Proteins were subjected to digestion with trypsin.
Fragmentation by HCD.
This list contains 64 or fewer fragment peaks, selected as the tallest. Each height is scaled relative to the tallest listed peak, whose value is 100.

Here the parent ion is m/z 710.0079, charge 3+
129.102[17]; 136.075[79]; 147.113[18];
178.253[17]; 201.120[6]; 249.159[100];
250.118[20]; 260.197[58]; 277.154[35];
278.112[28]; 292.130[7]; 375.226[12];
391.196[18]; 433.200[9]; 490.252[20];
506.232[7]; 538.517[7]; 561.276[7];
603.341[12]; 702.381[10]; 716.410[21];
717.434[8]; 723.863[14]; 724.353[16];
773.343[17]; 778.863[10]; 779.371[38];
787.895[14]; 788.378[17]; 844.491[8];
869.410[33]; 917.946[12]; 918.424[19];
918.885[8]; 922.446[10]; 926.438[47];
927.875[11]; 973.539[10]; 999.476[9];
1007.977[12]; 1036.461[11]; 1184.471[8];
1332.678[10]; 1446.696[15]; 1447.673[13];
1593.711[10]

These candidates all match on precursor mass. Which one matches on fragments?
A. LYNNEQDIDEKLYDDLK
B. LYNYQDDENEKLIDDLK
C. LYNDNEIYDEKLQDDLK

Option B: LYNYQDDENEKLIDDLK.

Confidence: confident, 99%
Matched peaks:
* 147.113 = y_1
* 260.197 = y_2
* 375.226 = y_3
* 490.252 = y_4
* 603.341 = y_5
* 716.410 = y_6
* 973.539 = y_8
* 1446.696 = y_12
* 723.863 = y_12^2
* 787.895 = y_13^2
* 869.410 = y_14^2
* 926.438 = y_15^2
* 1007.977 = y_16^2
* 277.154 = b_2
* 391.196 = b_3
* 129.102 = y_1-H2O
* 778.863 = y_13-H2O^2
* 779.371 = y_13-NH3^2
* 249.159 = a_2
* 250.118 = int. YN-CO
* 278.112 = int. YN
* 292.130 = int. YQ
* 136.075 = imm. Y